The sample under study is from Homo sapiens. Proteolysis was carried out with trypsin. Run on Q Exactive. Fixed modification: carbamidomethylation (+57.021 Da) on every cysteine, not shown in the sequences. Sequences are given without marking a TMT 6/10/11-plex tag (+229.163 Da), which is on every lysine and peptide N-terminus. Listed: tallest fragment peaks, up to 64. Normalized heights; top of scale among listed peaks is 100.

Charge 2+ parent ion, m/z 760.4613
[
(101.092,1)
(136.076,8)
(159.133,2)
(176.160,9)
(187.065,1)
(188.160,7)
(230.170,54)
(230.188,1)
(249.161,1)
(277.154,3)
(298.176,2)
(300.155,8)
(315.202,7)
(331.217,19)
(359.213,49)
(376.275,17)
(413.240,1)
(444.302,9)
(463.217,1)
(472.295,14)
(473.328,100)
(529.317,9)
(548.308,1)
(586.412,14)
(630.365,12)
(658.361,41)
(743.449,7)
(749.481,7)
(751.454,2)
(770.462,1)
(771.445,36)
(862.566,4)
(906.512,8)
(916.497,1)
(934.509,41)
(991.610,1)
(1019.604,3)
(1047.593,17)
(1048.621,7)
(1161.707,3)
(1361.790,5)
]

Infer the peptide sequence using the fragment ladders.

The neutral mass calculated from the precursor m/z 760.4613 and charge 2+ is 1518.908 Da.

y ladder (C-terminus first), start = water + proton (19.018):
y1 376.275: +357.257 = K(+229.16)
y2 473.328: +97.053 = P
y3 586.412: +113.084 = L/I
y4 749.481: +163.069 = Y
y5 862.566: +113.085 = L/I
y6 991.610: +129.044 = E
y7 1048.621: +57.011 = G
y8 1161.707: +113.086 = L/I
How far from the last y ion to MH+? 358.21 = E with the terminal +229.16

Reading from the N-terminal end, the b series starts at a proton (1.007):
b1 359.213: +358.206 = E with the terminal +229.16
b2 472.295: +113.082 = L/I
b3 529.317: +57.022 = G
b4 658.361: +129.044 = E
b5 771.445: +113.084 = L/I
b6 934.509: +163.064 = Y
b7 1047.593: +113.084 = L/I
From the last b ion to the whole peptide (MH+ - H2O): 454.31 = perhaps K(+229.16) + P (order unknown)

Match: EIGELYLPK, calculated mass 1518.906 Da. Note that the steps do not separate L from I.

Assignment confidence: almost certain
Fragment ions: [(136.08, "immonium Y"), (230.17, "intact tag"), (249.16, "int(LY-28)"), (277.15, "int(LY)"), (300.16, "int(IGE)"), (331.22, "a1"), (359.21, "b1"), (376.28, "y1"), (413.24, "int(IGEL)"), (444.30, "a2"), (463.22, "int(GELY)"), (472.30, "b2"), (473.33, "y2"), (529.32, "b3"), (586.41, "y3"), (630.37, "a4"), (658.36, "b4"), (743.45, "a5"), (749.48, "y4"), (751.45, "prec-18^2+"), (771.45, "b5"), (862.57, "y5"), (906.51, "a6"), (916.50, "b6-18"), (934.51, "b6"), (991.61, "y6"), (1019.60, "a7"), (1047.59, "b7"), (1048.62, "y7"), (1161.71, "y8")]